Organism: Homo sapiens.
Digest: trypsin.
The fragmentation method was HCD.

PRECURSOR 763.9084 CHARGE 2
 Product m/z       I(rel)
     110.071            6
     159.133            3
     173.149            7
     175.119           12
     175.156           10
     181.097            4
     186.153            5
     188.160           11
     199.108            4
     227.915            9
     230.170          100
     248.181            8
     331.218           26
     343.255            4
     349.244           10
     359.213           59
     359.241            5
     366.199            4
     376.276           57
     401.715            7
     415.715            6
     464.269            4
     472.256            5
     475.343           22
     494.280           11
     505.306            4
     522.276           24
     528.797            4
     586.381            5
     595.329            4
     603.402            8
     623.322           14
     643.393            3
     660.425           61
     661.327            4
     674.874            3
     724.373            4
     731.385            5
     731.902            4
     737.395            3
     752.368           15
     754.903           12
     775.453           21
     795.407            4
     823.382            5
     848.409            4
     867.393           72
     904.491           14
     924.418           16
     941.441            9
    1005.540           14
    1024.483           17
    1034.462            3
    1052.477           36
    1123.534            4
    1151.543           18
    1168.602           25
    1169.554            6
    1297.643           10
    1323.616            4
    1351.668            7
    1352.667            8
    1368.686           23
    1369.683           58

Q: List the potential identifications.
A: [+229.1629]-EYTEDGQVK[+229.1629] - 99%

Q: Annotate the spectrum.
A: tag ion 230.170, a1 331.218, b1 359.213, y1 376.276, y2 475.343, a2 494.280, b2 522.276, y3-NH3 586.381, a3 595.329, y3 603.402, b3 623.322, y4-NH3 643.393, y4 660.425, a4 724.373, b4 752.368, precursor-H2O^2 754.903, y5 775.453, b5 867.393, y6 904.491, b6 924.418, y7 1005.540, a7 1024.483, b7-H2O 1034.462, b7 1052.477, b8 1151.543, y8 1168.602